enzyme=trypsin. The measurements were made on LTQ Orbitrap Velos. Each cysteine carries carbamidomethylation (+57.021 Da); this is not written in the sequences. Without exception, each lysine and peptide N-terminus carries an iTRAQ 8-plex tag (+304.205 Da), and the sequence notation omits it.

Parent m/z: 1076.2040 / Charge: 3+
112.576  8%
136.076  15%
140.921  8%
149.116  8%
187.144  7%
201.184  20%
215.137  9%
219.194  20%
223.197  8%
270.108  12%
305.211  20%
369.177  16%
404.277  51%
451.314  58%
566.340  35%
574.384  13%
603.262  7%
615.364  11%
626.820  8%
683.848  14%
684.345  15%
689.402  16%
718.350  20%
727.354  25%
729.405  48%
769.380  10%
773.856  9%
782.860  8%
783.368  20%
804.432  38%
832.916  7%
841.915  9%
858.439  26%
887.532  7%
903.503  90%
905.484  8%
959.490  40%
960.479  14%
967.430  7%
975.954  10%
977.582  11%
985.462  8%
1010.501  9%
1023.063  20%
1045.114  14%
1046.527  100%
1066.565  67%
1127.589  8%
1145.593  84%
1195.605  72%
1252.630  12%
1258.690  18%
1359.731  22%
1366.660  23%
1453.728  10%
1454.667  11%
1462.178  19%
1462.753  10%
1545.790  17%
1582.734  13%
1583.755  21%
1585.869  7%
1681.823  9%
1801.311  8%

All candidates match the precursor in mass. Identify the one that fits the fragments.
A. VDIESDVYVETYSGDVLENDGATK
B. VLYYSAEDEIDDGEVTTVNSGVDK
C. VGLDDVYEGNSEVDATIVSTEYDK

The answer is C. Matched b and y ions stand at 3 for A, 3 for B and 22 for C.

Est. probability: 99%
Marked peaks: 136.076 Imm-Y, 187.144 int. TI-CO, 215.137 int. TI, 305.211 intact tag, 404.277 b1, 451.314 y1, 566.340 y2, 574.384 b3, 689.402 b4, 729.405 y3, 804.432 b5, 858.439 y4, 903.503 b6, 959.490 y5, 1046.527 y6, 1066.565 b7, 1127.589 y7-H2O, 1145.593 y7, 1195.605 b8, 1252.630 b9, 1258.690 y8, 1359.731 y9, 1366.660 b10, 1453.728 b11, 1545.790 y11, 1582.734 b12, 1681.823 b13